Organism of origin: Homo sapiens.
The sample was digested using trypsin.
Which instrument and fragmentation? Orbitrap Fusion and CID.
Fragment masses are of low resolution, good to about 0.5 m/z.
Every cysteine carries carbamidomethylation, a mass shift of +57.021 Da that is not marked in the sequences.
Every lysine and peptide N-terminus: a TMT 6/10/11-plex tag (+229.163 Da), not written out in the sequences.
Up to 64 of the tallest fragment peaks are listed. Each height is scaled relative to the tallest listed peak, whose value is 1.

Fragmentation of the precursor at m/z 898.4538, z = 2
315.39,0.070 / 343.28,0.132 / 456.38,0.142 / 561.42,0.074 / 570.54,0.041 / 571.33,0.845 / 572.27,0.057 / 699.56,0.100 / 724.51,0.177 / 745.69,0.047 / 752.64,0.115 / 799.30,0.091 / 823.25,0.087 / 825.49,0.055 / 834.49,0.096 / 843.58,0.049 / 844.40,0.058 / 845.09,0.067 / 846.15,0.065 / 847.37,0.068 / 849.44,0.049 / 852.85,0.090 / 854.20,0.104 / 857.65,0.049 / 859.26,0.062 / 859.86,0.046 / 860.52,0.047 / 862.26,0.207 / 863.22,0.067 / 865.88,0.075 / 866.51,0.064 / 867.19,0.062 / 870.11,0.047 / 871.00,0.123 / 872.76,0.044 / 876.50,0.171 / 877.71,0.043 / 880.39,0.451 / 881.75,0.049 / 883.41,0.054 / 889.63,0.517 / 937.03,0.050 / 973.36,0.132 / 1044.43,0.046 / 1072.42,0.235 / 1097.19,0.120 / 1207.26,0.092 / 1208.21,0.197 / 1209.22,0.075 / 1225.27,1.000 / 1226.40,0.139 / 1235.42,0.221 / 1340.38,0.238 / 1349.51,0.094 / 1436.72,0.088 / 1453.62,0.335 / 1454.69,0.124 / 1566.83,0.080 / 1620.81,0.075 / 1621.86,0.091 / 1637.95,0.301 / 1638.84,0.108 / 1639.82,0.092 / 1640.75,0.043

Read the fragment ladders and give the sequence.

The precursor's neutral mass is 1794.893 Da, given m/z 898.4538 and charge 2+.

We read the y series from the C-terminus, starting from water plus a proton (19.018):
y 561.42: +542.40 = a gap of unknown composition
y 724.51: +163.09 = Y
y 823.25: +98.74 = V
y 1097.19: +273.94 = a gap (could be C(+57.02) + N, or H + H, in either order)
y 1225.27: +128.08 = Q
y 1340.38: +115.11 = D
y 1453.62: +113.24 = L/I
MH+ exceeds the last y ion by 342.28, corresponding to L/I with the terminal +229.16

The b ladder begins at 1.007 (a proton) and is read from the N-terminus:
b1 343.28: +342.27 = L/I with the terminal +229.16
b2 456.38: +113.10 = L/I
b3 571.33: +114.95 = D
b4 699.56: +128.23 = Q
b5 859.26: +159.70 = C(+57.02)
b6 973.36: +114.10 = N
b7 1072.42: +99.06 = V
b8 1235.42: +163.00 = Y
b9 1349.51: +114.09 = N
b10 1436.72: +87.21 = S
b12 1621.86: +185.14 = a gap (could be A + N, or G + Q, in either order)
Remaining mass between the last b ion and MH+ - H2O: 156.03 = R

So far the sequence reads LLDQCNVYNS[185.14]R, with masses in place of the unread parts. Mass does not tell L from I, so L stands for either.

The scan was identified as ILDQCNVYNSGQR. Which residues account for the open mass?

The gap of 185.14 is GQ, calculated 185.080.
Its calculated mass is 1794.889 Da, and the precursor gives 1794.893.

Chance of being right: 0.99
Fragment ions: y5 = 561.42, y6 = 724.51, y7 = 823.25, y9 = 1097.19, y10 = 1225.27, y11 = 1340.38, y12 = 1453.62, b1 = 343.28, b2 = 456.38, b3 = 571.33, b4 = 699.56, b5 = 859.26, b6 = 973.36, b7 = 1072.42, b8 = 1235.42, b9 = 1349.51, b10 = 1436.72, b12 = 1621.86, a7 = 1044.43, parent-H2O^2+ = 889.63, b3 isotope = 572.27, y10 isotope = 1226.40, y12 isotope = 1454.69